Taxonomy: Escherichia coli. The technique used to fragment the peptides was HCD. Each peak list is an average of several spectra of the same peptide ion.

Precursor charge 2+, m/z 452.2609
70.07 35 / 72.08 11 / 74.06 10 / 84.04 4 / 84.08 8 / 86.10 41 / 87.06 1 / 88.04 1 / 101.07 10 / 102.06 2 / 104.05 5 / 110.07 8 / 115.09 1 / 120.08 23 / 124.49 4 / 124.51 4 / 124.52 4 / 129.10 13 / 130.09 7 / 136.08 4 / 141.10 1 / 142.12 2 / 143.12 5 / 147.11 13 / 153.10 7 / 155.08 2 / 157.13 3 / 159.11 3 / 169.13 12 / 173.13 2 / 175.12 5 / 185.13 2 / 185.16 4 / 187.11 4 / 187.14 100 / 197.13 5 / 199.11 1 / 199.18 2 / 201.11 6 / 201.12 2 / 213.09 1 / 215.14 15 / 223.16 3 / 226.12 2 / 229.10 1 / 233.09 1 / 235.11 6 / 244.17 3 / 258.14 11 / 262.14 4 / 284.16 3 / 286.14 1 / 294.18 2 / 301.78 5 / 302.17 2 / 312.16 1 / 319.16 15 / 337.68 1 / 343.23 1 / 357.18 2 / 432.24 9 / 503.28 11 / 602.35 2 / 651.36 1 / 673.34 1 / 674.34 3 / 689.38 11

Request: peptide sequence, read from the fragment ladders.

With a charge of 2+, the precursor at m/z 452.2609 amounts to 902.507 Da as a neutral molecule.

Here is the y series, read from the C-terminus and starting from water plus a proton (19.018):
y1 147.11: +128.09 = K
y2 262.14: +115.03 = D
y3 319.16: +57.02 = G
y4 432.24: +113.08 = L/I
y5 503.28: +71.04 = A
y6 602.35: +99.07 = V
y7 689.38: +87.03 = S
Last y ion to whole peptide (MH+): 214.13 = maybe L/I + T; order not shown

b series, N-terminal residue first, counted from a proton (1.007):
b2 215.14: +214.13 = maybe L/I + T; order not shown
b3 302.17: +87.03 = S

That gives {214.13}SVALGDK; these steps do not settle the rest. Leu and Ile weigh the same, so both are written L.

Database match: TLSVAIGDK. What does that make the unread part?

214.13 Da is TL, whose residues add up to 214.132.
Peptide mass: 902.507 Da (calculated).

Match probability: 0.99
Fragment ions: 147.11 = y1; 262.14 = y2; 319.16 = y3; 432.24 = y4; 503.28 = y5; 602.35 = y6; 689.38 = y7; 215.14 = b2; 302.17 = b3; 129.10 = y1-H2O; 130.09 = y1-NH3; 197.13 = b2-H2O; 284.16 = b3-H2O; 74.06 = a1; 187.14 = a2; 157.13 = int AI-CO; 159.11 = int SV-CO; 173.13 = int LS-CO; 185.13 = int AI; 187.11 = int SV; 201.12 = int LS; 258.14 = int SVA; 286.14 = int IGD; 357.18 = int AIGD; 72.08 = V immonium; 84.08 = K-NH3 immonium; 86.10 = L/I immonium; 88.04 = D immonium